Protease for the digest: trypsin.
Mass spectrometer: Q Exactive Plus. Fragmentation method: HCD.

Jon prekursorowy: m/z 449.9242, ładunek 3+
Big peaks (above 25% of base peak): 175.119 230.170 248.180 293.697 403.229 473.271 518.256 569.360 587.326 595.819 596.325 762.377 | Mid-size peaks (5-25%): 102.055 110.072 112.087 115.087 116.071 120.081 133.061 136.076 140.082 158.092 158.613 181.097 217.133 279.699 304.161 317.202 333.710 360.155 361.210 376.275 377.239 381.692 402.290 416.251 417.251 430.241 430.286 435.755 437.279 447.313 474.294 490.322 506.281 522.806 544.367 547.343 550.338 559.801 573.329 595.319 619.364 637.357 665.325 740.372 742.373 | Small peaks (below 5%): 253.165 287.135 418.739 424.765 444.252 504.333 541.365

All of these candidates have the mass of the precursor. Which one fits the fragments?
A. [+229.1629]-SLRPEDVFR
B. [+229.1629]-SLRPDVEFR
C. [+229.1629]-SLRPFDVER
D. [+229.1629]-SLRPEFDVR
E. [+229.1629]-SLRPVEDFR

[+229.1629]-SLRPFDVER, option C.

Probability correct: 99%
Matched peaks:
175.119 y1 +R
304.161 y2 +E
403.229 y3 +V
518.256 y4 +D
665.325 y5 +F
762.377 y6 +P
381.692 y6++
317.202 b1 +[+229.1629]-S
430.286 b2 +L
293.697 b3++ +R
473.271 b6++ +PFD
522.806 b7++ +V
587.326 b8++ +E
158.092 y1-NH3
287.135 y2-NH3
569.360 b3-NH3
333.710 b4-NH3++
402.290 a2
444.252 parent-NH3+++
360.155 PFD internal
102.055 imm E
112.087 imm R-NH3
120.081 imm F
230.170 whole tag